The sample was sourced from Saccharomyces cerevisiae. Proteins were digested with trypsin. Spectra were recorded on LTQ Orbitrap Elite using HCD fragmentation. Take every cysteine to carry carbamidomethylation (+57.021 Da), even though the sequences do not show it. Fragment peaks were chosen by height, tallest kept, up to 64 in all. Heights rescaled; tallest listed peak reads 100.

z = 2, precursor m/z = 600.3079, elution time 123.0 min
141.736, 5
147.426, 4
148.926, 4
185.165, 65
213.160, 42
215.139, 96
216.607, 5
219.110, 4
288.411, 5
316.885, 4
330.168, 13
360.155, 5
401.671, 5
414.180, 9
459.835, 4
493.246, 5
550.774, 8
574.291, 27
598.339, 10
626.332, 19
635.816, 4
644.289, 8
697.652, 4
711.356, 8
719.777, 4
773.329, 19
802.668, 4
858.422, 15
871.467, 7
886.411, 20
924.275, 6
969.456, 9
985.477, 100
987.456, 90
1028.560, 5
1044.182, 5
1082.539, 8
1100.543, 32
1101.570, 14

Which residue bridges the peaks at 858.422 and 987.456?
The separation is 129.034, consistent with glutamate (E) at residue mass 129.043.

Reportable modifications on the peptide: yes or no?
No modifications to list.

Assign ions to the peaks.
m/z 215.139: y2
m/z 330.168: y3
m/z 574.291: y5
m/z 711.356: y6
m/z 858.422: y7
m/z 987.456: y8
m/z 1100.543: y9
m/z 550.774: y9 2+
m/z 213.160: b2
m/z 626.332: b5
m/z 985.477: b8
m/z 493.246: b8 2+
m/z 1082.539: b9
m/z 969.456: y8-H2O
m/z 185.165: a2
m/z 598.339: a5
m/z 360.155: internal-PFD
m/z 414.180: internal-EFH

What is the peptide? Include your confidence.
VLEFHPFDPV
How sure: 0.99

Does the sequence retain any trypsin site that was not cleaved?
It has none.